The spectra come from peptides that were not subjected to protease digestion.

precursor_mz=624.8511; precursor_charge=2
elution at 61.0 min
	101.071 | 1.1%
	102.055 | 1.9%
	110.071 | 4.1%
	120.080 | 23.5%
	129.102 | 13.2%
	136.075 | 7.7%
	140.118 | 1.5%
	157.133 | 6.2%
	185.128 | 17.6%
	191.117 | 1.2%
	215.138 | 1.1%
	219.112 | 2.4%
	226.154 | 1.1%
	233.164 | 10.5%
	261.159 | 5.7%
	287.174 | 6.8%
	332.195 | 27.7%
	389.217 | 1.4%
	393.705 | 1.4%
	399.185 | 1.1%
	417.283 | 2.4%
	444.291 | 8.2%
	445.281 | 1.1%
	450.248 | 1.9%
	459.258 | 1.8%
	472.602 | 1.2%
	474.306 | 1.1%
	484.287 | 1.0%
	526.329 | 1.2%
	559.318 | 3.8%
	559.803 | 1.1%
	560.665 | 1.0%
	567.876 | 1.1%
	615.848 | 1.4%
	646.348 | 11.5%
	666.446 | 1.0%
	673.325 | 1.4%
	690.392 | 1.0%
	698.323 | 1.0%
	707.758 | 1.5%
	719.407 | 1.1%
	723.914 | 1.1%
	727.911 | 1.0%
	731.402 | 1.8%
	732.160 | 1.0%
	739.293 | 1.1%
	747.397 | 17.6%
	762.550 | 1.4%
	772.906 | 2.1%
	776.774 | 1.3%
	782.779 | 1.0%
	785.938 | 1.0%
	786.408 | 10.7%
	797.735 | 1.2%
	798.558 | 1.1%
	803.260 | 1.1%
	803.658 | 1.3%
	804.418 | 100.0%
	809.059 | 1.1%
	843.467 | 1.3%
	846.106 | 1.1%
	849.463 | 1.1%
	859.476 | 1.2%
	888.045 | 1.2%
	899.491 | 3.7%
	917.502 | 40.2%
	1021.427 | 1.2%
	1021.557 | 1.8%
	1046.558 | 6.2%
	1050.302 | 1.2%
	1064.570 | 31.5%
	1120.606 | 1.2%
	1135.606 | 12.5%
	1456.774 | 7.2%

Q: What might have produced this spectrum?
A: IAFLGTSDGRVL [99%]

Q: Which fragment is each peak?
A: immonium F at 120.080; a_2 at 157.133; b_2 at 185.128; internal-AF-CO at 191.117; internal-AF at 219.112; internal-FL-CO at 233.164; internal-FL at 261.159; b_3 at 332.195; internal-AFLG at 389.217; y_8-H2O++ at 393.705; a_4 at 417.283; y_4 at 444.291; b_4 at 445.281; y_9-H2O++ at 450.248; y_9++ at 459.258; b_5-H2O at 484.287; y_5 at 559.318; precursor-H2O++ at 615.848; y_6 at 646.348; y_7 at 747.397; y_8-H2O at 786.408; y_8 at 804.418; y_9-H2O at 899.491; y_9 at 917.502; y_10-H2O at 1046.558; y_10 at 1064.570; y_11 at 1135.606

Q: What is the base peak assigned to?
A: m/z 804.418 is identified as y_8, representing the last 8 residues (GTSDGRVL), charge 1+.

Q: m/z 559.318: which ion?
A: At m/z 559.318 the ion is y_5, which denotes the last 5 residues (DGRVL), charge 1+.